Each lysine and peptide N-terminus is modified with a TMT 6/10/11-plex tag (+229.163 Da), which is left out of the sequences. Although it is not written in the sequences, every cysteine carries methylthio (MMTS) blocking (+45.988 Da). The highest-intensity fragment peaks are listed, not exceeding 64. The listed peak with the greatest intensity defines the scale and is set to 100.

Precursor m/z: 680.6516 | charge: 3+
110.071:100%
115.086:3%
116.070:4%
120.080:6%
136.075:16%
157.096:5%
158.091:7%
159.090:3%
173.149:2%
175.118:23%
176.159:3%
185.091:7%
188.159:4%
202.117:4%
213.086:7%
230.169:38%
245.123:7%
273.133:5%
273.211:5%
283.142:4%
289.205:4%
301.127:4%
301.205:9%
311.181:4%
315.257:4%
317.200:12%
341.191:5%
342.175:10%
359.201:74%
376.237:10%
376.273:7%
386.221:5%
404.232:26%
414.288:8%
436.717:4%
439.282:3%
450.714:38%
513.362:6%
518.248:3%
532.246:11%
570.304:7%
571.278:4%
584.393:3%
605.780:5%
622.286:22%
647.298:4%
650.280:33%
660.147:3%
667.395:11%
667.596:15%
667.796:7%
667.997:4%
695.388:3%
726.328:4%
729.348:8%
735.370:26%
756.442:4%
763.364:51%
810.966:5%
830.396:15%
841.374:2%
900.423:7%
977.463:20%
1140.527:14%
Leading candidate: SSPCIHYFTGTPDPSR (prob. 0.99)
Modifications: only the fixed ones | Formula: C86[13C]4H135N22[15N]O27S2 | Calculated monoisotopic mass: 2038.9444 Da | Intensity explained: 82% | Neutral mass: 2038.933 Da
Assigned peaks:
175.118	y1
359.201	y3
571.278	y5
729.348	y7
830.396	y8
977.463	y9
1140.527	y10
317.200	b1
404.232	b2
650.280	b4
763.364	b5
900.423	b6
450.714	b6^2
532.246	b7^2
605.780	b8^2
841.374	b13^2
158.091	y1-NH3
245.123	y2-NH3
341.191	y3-H2O
342.175	y3-NH3
386.221	b2-H2O
647.298	b9-H2O^2
726.328	b11-H2O^2
289.205	a1
376.237	a2
622.286	a4
735.370	a5
157.096	internal SP-CO
185.091	internal SP
213.086	internal PD
273.133	internal HY-CO
301.127	internal HY
110.071	imm(H)
120.080	imm(F)
136.075	imm(Y)
230.169	cleaved tag

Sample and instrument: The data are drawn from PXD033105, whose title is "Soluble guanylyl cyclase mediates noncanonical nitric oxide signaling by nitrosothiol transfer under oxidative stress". The study covers Mus musculus and Rattus norvegicus. The study asks how soluble guanylyl cyclase (GC1) alpha subunit transfers nitrosothiols to other proteins (transnitrosation) under oxidative stress, including to oxidized thioredoxin 1 and RhoA. Cysteine S-nitrosation targets were identified by TMT-labelled quantitative proteomics with biotin-switch enrichment of modified peptides. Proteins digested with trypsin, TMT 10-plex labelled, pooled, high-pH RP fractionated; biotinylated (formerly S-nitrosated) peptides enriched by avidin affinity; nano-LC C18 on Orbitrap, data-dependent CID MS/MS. Digest: trypsin. MS used: Q Exactive HF.